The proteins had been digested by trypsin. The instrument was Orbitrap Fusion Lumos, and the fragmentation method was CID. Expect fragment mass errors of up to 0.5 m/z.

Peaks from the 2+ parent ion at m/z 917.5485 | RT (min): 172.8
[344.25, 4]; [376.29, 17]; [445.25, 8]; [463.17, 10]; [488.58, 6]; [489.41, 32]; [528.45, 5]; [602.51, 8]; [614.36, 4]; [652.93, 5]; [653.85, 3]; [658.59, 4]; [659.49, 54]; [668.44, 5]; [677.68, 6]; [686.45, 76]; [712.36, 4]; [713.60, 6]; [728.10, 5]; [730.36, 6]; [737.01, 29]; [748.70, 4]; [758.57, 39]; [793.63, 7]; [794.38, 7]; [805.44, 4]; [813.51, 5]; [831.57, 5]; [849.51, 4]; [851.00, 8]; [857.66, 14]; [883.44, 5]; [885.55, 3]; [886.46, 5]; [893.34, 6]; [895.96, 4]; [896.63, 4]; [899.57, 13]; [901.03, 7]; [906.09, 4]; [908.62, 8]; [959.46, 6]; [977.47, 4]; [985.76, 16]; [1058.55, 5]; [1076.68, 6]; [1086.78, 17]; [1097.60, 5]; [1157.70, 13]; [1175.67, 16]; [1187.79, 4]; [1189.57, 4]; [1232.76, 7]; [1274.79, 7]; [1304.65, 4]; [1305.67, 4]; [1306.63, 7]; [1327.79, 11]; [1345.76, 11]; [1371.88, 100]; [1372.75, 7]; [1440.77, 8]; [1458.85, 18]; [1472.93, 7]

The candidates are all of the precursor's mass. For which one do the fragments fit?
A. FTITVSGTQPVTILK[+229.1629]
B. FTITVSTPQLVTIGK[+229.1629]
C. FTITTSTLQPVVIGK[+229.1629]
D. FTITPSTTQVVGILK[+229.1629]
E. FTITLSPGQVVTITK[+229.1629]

Answer: D
In terms of matched b and y ions, the counts are 13 for A, 9 for B, 9 for C, 24 for D and 8 for E.

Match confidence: 99%
Matched peaks:
344.25,b3-H2O
376.29,y1
445.25,b4-H2O
463.17,b4
489.41,y2
602.51,y3
659.49,y4
686.45,y11^2
730.36,b7-H2O
737.01,y12^2
758.57,y5
793.63,y13^2
831.57,b8-H2O
849.51,b8
857.66,y6
908.62,precursor-H2O^2
959.46,b9-H2O
977.47,b9
985.76,y7
1058.55,b10-H2O
1076.68,b10
1086.78,y8
1157.70,b11-H2O
1175.67,b11
1187.79,y9
1232.76,b12
1274.79,y10
1327.79,b13-H2O
1345.76,b13
1371.88,y11
1372.75,y11 iso1
1440.77,b14-H2O
1458.85,b14
1472.93,y12